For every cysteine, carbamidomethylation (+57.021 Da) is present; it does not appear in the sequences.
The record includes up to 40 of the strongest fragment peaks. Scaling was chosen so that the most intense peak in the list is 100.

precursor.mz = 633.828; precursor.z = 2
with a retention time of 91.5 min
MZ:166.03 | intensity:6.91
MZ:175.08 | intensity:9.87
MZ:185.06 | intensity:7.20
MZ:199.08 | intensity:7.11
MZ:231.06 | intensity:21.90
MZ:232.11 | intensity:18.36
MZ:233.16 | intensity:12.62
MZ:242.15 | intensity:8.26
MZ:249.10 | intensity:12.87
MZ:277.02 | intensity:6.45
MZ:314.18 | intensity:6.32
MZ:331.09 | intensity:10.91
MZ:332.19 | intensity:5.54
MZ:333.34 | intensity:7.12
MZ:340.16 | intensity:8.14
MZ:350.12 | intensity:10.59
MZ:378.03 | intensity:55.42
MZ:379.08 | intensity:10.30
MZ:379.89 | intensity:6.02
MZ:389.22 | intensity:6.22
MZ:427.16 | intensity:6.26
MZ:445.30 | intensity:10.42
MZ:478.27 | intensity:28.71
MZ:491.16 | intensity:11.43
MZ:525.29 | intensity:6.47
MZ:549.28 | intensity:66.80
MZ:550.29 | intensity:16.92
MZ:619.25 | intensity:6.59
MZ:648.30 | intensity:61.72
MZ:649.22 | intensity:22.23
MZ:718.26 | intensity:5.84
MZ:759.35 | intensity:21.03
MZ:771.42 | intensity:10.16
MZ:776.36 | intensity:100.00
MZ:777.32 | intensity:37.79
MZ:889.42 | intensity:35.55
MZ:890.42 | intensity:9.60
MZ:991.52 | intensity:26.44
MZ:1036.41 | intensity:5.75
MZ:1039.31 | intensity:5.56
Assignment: DDFLQVAFVGR (prob. 0.99)
Modifications: none
Elemental formula: C58H87N15O17
Calculated mass: 1265.6404 Da
Share of listed intensity explained: 82%
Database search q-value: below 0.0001
Source protein: Probable GTP-binding protein EngB (engB, D6GRS4)
Position in protein: 21-31
Species: Filifactor alocis
Residues whose order the peaks leave open: none
Labelled peaks: y7 776.36, y5 549.28, y6 648.30, b3 378.03, y7 13C 777.32, y8 889.42, y4 478.27, y6 13C 649.22, b2 231.06, y7-NH3 759.35, y2 232.11, y5 13C 550.29, b4 491.16, y3 331.09, a3 350.12, y8²⁺ 445.30, b3 13C 379.08, b7-H2O 771.42, y1 175.08, y8 13C 890.42, b5 619.25, y3-NH3 314.18, y7²⁺ 389.22, b6 718.26, y9 1036.41

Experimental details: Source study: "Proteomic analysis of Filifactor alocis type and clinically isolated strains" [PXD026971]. Species sampled: Filifactor alocis. Sample conditions: material: cells; medium: fastidious anaerobe agar; time: 3 days; extract: tryptic digest (PreOmics iST). Protease used: trypsin. Mass spectrometer Orbitrap Fusion, fragmentation HCD. Fragments were measured at unit resolution, so match them within 0.5 m/z.